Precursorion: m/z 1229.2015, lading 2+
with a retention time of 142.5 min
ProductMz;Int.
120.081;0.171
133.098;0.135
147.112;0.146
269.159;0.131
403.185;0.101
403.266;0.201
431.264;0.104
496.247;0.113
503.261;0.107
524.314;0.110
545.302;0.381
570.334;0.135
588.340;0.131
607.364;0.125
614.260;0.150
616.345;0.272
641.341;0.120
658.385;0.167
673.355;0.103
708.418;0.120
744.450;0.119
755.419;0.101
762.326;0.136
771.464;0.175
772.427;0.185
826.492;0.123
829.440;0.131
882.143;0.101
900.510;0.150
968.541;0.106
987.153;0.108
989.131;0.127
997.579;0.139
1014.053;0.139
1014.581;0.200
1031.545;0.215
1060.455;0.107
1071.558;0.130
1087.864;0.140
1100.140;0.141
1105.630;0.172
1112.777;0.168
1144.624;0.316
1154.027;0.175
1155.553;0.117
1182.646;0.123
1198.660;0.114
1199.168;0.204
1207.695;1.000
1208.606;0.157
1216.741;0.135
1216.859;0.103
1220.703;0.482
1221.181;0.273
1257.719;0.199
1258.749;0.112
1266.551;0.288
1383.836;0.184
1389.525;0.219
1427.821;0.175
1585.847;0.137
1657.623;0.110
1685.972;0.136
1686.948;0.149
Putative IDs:
- IGLFGGAGVGK[Carbamyl]TVLIMELINNVAK | very likely, 90%
Formula: C111H189N29O31S | Calculated mass: 2456.3825 Da | Measured neutral mass: 2456.388 Da
Peak labels: y1 +K at 147.112, y6 at 658.385, y7 +L at 771.464, y8 +E at 900.510, y9 +M at 1031.545, y10 +I at 1144.624, y11 +L at 1257.719, y15 at 1685.972, b4 at 431.264, b6 +GG at 545.302, b7 +A at 616.345, b8 +G at 673.355, b9 +V at 772.427, b10 +G at 829.440, b17 at 1686.948, b20++ +LIN at 1014.053, b13-H2O at 1182.646, a4 at 403.266, prec-NH3++ at 1220.703, Imm-F at 120.081

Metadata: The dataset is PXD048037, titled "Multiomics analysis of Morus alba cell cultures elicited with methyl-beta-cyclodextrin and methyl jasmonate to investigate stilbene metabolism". Sample from Morus alba. The sample: material: suspension culture cells; extract: total protein, phenol extraction, tryptic digest. The sample was digested using trypsin. Spectra were acquired by CID fragmentation; the instrument was 6550 iFunnel Q-TOF LC/MS.